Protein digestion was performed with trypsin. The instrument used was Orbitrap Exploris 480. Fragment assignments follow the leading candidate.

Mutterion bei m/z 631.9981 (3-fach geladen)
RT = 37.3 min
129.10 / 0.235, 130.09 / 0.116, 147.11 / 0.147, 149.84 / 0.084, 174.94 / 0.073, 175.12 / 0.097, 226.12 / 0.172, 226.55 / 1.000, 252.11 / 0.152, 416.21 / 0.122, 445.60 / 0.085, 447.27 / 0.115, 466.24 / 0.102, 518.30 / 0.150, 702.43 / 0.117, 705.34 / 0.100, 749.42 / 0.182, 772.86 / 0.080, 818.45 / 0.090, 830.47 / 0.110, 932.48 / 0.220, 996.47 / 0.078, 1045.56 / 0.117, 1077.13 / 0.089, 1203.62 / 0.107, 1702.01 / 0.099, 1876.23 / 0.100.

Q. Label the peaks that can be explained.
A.
175.12 → y1
447.27 → y4
518.30 → y5
702.43 → y7
932.48 → y9
1045.56 → y10
1203.62 → y12
252.11 → b2
466.24 → b4
416.21 → b8-H2O++

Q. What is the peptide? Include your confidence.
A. {"NHTIPQSAIDDAIASGKR": "99%"}